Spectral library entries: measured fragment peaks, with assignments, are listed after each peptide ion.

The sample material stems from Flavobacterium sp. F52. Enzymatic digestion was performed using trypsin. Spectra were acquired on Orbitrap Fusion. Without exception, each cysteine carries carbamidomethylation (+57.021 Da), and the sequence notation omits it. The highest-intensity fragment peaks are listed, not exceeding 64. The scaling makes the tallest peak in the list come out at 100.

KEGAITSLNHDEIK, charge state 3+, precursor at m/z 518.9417
325.188 16
371.231 18 y3-H2O
473.307 39
478.241 18 y8++
482.211 20
497.212 22
497.261 31
499.286 39 b5
501.281 17
504.266 49 y4
507.588 17
508.223 31
510.733 16
511.261 34
513.268 43 precursor-NH3+++
513.598 100
515.233 19
521.295 26
528.766 30 y9++
534.266 44
537.275 22
538.253 17
539.271 17
541.295 17
554.271 20
575.283 18 b11-NH3++
576.257 17
582.322 16 b6-H2O
583.790 63 b11++
600.333 17 b6
609.263 31
625.806 20
630.811 21
639.807 37 b12-NH3++
640.839 16
641.322 63 y5
645.334 23
648.315 71 b12++
649.336 46 y12++
654.339 18
663.348 17
668.299 16
669.354 26 b7-H2O
671.323 32
676.793 35
677.296 41
687.362 44 b7
691.357 17
704.845 28 b13++
705.355 45 y13-NH3++
713.861 27 y13++
714.363 36 y13++ iso1
731.353 32
738.342 25 y6-NH3
755.369 94 y6
765.385 21
769.369 16
797.337 31
800.448 19 b8
868.454 19 y7
955.482 72 y8
1014.444 39
1040.495 17
1056.527 60 y9
Conf.: 0.99

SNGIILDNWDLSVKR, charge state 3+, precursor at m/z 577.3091
202.088 2
259.103 11 b3
309.155 5
326.178 2
327.166 24
342.202 2 int ILD
344.194 4 a4
355.161 9 b4-NH3
372.187 9 b4
402.281 3 y3
451.241 2
453.588 3
457.276 3 a5
481.230 2
485.267 2 b5
489.313 9 y4
509.277 8 y8++
512.269 9
536.964 4
542.302 2
545.626 3
552.278 3
558.289 3
559.280 4
559.965 4
562.263 2
565.966 6
566.788 21 y9++
571.308 4 precursor-H2O+++
571.640 12 precursor-NH3+++
579.033 8
593.274 11
593.766 3
602.400 6 y5
614.320 3 y10-H2O++
623.329 63 y10++
625.354 9
626.349 2
640.819 3
644.266 2
649.814 15
671.355 6 y11-NH3++
679.872 100 y11++
706.356 5
711.345 4
717.421 28 y6
717.462 2
736.418 10 y12++
746.355 2
756.422 6 y13-NH3++
763.379 5
764.926 31 y13++
765.426 32 y13++ iso1
788.417 4
804.429 2
804.926 3
822.455 3
824.386 5
827.926 2
844.903 3
902.462 4
903.499 6 y7
1017.549 4 y8
1132.574 7 y9
Conf.: 0.99